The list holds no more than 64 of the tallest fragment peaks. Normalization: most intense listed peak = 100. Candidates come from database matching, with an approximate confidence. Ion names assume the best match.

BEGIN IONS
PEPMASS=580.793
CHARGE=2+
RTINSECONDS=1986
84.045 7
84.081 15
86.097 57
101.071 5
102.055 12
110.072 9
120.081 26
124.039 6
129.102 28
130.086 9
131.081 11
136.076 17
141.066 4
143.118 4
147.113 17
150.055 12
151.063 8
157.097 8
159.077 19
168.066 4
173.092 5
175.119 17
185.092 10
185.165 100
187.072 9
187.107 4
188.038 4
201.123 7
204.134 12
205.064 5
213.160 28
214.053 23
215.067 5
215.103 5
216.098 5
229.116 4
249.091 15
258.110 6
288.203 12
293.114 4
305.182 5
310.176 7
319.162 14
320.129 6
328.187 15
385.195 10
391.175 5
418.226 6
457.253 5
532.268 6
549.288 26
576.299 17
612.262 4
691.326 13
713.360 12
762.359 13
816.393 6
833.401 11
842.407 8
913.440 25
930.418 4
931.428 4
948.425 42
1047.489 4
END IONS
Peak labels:
  84.081 immonium K-NH3
  86.097 immonium L/I
  129.102 y1-H2O
  130.086 y1-NH3
  131.081 internal-GT-CO
  141.066 internal-GT-H2O
  147.113 y1
  159.077 internal-GT
  185.165 a2
  187.072 internal-DA
  187.107 y2-NH3
  201.123 internal-TV
  204.134 y2
  213.160 b2
  215.103 internal-VD
  258.110 internal-DAA
  310.176 b3-H2O
  319.162 y3
  328.187 b3
  418.226 y4
  576.299 y6
  691.326 y7
  762.359 y8
  833.401 y9
  930.418 y10-H2O
  931.428 y10-H2O 13C
  948.425 y10
  1047.489 y11
Proposed sequence: LVDAADGTVDGK
Match probability: 99%
Theoretical neutral mass: 1159.5721 Da
Bonds covered: 10 of 11
Taxon: Ectocarpus siliculosus
Precursor neutral mass: 1159.571 Da
Order not fixed by the main ion series: G7-T8
Apparently also in the isolation window: TM[Oxidation]AEGGAAFYK (2+), giving b2 249.091, b3 320.129, y7 713.360, y8 842.407, y9 913.440

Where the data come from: Origin (species): Ectocarpus siliculosus. The sample: strain: Ec32; material: histones from isolated nuclei; extract: acid-extracted histones, SDS-PAGE gel band, protease digest. The protease used was trypsin. The spectra come from Q Exactive HF-X, and fragmentation was by HCD.